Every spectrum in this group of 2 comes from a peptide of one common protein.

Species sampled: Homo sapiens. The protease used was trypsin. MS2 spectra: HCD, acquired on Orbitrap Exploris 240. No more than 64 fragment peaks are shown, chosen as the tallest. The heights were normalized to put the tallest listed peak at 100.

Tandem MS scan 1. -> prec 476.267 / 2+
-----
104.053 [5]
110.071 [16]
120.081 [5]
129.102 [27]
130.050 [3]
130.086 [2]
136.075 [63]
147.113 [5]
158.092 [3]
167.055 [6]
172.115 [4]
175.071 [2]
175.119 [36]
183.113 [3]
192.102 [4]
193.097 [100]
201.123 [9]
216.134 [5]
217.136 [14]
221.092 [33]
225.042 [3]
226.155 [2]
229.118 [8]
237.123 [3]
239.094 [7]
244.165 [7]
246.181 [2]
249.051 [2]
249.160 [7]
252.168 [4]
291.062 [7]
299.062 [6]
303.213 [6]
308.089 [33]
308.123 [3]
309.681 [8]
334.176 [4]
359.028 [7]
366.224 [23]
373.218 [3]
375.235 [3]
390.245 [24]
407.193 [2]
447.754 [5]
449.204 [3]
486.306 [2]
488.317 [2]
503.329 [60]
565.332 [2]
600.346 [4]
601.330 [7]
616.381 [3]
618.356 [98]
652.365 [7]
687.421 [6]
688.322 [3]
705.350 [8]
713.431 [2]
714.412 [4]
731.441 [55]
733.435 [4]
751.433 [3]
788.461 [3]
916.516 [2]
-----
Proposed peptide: GYIDLSKR
Chance of being right: 99%
Other possibilities: none
Peak identities: 193.097 [a2], 618.356 [y5], 136.075 [Y immonium], 503.329 [y4], 731.441 [y6], 175.119 [y1], 221.092 [b2], 390.245 [y3], 366.224 [y6++], 201.123 [int. LS], 229.118 [int. ID], 309.681 [y5++], 601.330 [y5-NH3], 303.213 [y2], 216.134 [int. SK], 447.754 [y7++], 252.168 [y4++], 600.346 [y5-H2O], 334.176 [b3], 714.412 [y6-NH3], 373.218 [y3-NH3], 183.113 [int. LS-H2O], 158.092 [y1-NH3], 449.204 [b4], 486.306 [y4-NH3], 713.431 [y6-H2O]

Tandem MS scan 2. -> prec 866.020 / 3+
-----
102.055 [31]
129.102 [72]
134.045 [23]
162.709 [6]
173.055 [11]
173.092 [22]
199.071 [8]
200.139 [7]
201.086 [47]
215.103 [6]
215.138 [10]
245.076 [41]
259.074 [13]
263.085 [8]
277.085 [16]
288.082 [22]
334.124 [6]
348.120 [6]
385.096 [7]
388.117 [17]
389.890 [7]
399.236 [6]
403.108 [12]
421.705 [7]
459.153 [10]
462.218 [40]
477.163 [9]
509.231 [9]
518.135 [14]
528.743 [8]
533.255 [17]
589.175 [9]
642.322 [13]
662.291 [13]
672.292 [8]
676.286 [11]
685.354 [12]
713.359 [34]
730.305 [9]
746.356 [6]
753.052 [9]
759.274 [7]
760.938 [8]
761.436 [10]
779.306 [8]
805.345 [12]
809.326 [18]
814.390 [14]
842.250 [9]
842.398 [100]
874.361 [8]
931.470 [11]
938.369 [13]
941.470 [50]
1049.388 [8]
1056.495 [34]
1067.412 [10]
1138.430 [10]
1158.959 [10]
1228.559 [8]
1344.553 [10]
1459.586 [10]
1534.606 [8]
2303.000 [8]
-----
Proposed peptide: LERENAEVDGDDDAEEM(+15.99)EAKAED
Chance of being right: 99%
Other possibilities: none
Peak identities: 842.398 [b7], 941.470 [b8], 201.086 [int. AE], 245.076 [y2-H2O], 462.218 [y4], 1056.495 [b9], 713.359 [b6], 102.055 [E immonium], 134.045 [y1], 173.092 [int. AE-CO], 288.082 [int. DGD], 809.326 [y7], 533.255 [y5], 277.085 [int. EM(+15.99)], 938.369 [y8], 662.291 [y6], 642.322 [b5], 259.074 [int. EM(+15.99)-H2O], 403.108 [int. DGDD], 173.055 [int. DG], 1067.412 [y9], 1158.959 [b21-NH3++], 215.138 [a2], 477.163 [int. AEEM(+15.99)], 528.743 [b9++], 263.085 [y2], 1228.559 [b11], 672.292 [b12++], 421.705 [b7++], 200.139 [int. AK], 348.120 [int. M(+15.99)EA], 399.236 [b3], 334.124 [y3], 215.103 [int. VD]

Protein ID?
Eukaryotic translation initiation factor 2 subunit 1 (EIF2S1, P05198).

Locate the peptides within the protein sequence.
GYIDLSKR (81-88), LERENAEVDGDDDAEEMEAKAED (293-315).

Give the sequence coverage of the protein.
Sequence coverage: 31/315 residues, 10%.